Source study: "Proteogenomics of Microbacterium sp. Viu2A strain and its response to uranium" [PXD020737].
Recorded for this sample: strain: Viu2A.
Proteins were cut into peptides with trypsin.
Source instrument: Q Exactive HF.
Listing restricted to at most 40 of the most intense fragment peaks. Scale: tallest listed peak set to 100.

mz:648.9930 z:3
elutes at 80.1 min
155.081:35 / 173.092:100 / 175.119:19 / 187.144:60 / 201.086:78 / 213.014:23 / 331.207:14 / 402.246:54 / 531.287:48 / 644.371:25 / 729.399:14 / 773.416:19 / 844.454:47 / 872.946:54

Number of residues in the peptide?
Length: 19 residues.

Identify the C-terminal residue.
R (arginine).

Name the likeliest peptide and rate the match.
{"AESAESAREAVAELEAGVR": 0.99}

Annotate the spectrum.
* 175.12 = y1
* 331.21 = y3
* 402.25 = y4
* 531.29 = y5
* 644.37 = y6
* 773.42 = y7
* 844.45 = y8
* 729.40 = y14 2+
* 872.95 = y17 2+
* 201.09 = b2
* 173.09 = a2